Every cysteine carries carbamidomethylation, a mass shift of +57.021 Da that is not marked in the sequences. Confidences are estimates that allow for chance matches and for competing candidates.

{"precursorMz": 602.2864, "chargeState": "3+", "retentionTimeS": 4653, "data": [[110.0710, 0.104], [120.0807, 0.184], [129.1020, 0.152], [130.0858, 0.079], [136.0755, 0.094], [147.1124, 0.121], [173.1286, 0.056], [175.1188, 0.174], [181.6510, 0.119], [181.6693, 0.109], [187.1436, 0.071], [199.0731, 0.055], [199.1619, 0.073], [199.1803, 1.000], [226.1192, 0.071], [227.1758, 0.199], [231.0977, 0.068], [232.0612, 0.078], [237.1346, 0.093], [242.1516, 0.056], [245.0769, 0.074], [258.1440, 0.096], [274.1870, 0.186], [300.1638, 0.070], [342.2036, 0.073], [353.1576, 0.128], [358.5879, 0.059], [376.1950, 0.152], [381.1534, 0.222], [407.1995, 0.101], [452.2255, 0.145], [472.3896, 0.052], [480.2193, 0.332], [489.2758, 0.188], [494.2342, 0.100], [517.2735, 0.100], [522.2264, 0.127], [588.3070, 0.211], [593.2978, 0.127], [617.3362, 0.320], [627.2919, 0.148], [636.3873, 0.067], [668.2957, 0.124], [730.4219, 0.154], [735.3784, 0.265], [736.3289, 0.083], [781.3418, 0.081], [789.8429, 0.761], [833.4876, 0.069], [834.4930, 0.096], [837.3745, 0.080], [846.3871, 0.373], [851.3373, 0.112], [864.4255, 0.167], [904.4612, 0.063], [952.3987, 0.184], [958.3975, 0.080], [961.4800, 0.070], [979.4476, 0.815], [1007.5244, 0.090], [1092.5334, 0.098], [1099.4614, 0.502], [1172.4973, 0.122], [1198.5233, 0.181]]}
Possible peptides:
- LLGGEHVFTDDVDMEK - near certain, 99%
Modified residues: none; Molecular formula: C78H121N19O28S; Intensity explained: 47%; Bond coverage: 11 of 15; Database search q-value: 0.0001; Protein: Probable short-chain type dehydrogenase (Rv1865c, P95150); Taxon: Mycobacterium tuberculosis; Precursor neutral mass: 1803.837 Da
Marked peaks: 147.1124 is y1 +K, 407.1995 is y3 +ME, 522.2264 is y4 +D, 736.3289 is y6 +DV, 851.3373 is y7 +D, 952.3987 is y8 +T, 1099.4614 is y9 +F, 1198.5233 is y10 +V, 668.2957 is y11++ +H, 789.8429 is y14++ +GGE, 846.3871 is y15++ +L, 227.1758 is b2 +LL, 129.1020 is y1-H2O, 130.0858 is y1-NH3, 258.1440 is y2-H2O, 781.3418 is y14-NH3++, 837.3745 is y15-H2O++, 199.1803 is a2, 237.1346 is int. HV, 381.1534 is int. GGEH, 110.0710 is imm(H), 120.0807 is imm(F)

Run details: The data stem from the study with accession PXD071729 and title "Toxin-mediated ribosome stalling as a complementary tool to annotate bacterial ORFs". The sample is from Mycobacterium tuberculosis H37Rv. The enzyme used for digestion was trypsin. Measured on Orbitrap Eclipse.